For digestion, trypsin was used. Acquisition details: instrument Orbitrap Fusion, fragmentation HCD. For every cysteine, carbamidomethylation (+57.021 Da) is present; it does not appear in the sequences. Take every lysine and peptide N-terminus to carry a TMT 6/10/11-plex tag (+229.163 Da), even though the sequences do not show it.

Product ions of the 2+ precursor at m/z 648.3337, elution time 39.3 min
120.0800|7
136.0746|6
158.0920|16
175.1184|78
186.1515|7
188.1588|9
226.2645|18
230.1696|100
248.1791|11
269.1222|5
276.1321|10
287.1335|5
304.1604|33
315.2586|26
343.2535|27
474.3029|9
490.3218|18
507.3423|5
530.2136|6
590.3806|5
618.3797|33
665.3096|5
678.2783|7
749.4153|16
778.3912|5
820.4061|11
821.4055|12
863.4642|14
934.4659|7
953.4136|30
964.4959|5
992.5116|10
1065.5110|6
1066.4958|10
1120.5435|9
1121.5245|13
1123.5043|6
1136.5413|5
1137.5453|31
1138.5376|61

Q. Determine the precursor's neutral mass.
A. Multiplying (m/z − 1.00728) by 2 gives a neutral mass of 1294.653 Da.

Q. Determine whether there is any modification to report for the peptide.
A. No.

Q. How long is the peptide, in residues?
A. 8 residues in total.

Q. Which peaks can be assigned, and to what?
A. 175.12 y1 +R | 304.16 y2 +E | 953.41 y7 | 343.25 b1 +I | 490.32 b2 +F | 618.38 b3 +Q | 749.42 b4 +M | 863.46 b5 +N | 992.51 b6 +E | 158.09 y1-NH3 | 287.13 y2-NH3 | 530.21 y4-NH3 | 315.26 a1 | 590.38 a3 | 276.13 internal-FQ | 120.08 F immonium | 230.17 whole tag

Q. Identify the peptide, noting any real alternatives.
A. IFQMNEER 99%

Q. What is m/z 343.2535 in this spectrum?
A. The peak at m/z 343.2535 comes from b1, that is, the first residue (I), charge 1+.

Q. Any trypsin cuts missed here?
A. No site was missed.

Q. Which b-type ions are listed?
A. b1, b2, b3, b4, b5 and b6.

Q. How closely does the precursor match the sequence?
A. The theoretical m/z is 648.3344, which gives an error of -1.1 ppm.